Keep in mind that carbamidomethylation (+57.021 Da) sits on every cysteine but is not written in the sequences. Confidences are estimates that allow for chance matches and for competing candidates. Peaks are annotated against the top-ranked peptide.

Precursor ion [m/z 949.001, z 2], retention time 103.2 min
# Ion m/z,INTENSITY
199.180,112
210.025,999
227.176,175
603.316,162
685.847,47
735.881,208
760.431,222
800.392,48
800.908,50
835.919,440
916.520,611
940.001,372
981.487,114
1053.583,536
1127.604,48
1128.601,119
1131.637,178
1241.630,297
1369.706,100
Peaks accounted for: y8 at 760.431 | y10 at 916.520 | y11 at 1053.583 | y13 at 1241.630 | y15 at 1369.706 | y16++ at 735.881 | y17++ at 800.392 | y18++ at 835.919 | b2 at 227.176 | b10 at 981.487 | a2 at 199.180 | precursor-H2O++ at 940.001
Possible sequences: {"LIAETGAGMHGVATATVAAR": "good, 85%"}
PTMs: none | Theoretical neutral mass: 1895.9887 Da | Backbone bonds with an ion: 8 of 19 | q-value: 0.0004 | Protein: Tryptophan synthase beta chain (trpB, Q88RP6) | Location: 114-133 | Observed mass: 1895.987 Da

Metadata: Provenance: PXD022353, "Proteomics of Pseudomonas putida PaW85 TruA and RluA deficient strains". Species sampled: Pseudomonas putida KT2440. The sample: strain: PaW85 (KT2440 isogenic); material: whole cells; genotype: truA deletion; medium: M9 glucose + casamino acids; time: mid-log phase. Digestion of the proteins employed trypsin. Instrument: LTQ Orbitrap XL.